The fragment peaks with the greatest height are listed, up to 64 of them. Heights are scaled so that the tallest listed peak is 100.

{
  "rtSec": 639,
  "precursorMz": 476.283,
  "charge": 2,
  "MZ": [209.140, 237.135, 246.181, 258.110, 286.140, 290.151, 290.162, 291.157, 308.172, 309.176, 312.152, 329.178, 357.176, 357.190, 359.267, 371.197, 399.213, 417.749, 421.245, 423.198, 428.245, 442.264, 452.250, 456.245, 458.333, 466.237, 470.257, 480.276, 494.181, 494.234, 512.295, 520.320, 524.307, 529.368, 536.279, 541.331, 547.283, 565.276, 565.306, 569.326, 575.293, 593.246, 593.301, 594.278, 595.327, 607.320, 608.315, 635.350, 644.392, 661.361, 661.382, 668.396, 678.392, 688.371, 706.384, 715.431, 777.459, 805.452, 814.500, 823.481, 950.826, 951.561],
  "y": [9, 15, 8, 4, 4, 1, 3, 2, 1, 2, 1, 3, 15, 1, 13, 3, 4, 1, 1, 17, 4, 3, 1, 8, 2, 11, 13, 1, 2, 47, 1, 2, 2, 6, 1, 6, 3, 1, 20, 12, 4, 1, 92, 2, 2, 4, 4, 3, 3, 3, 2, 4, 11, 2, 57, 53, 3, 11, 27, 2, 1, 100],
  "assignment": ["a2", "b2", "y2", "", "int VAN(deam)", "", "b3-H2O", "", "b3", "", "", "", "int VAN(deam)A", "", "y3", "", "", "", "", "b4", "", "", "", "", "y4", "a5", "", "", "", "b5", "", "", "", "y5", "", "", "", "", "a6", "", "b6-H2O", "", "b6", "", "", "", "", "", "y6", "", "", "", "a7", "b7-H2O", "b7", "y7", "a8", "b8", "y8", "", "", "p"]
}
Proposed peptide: HVAN(deam)AVLVK
Confidence: very high
Alternatives: none
Backbone bonds with an ion: 8 of 8; Stretches of unproven order: none

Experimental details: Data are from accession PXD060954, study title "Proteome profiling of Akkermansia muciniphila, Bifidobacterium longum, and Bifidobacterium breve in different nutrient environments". The specimen is from Akkermansia muciniphila ATCC BAA-835. Enzyme: trypsin. MS/MS acquired on timsTOF Pro.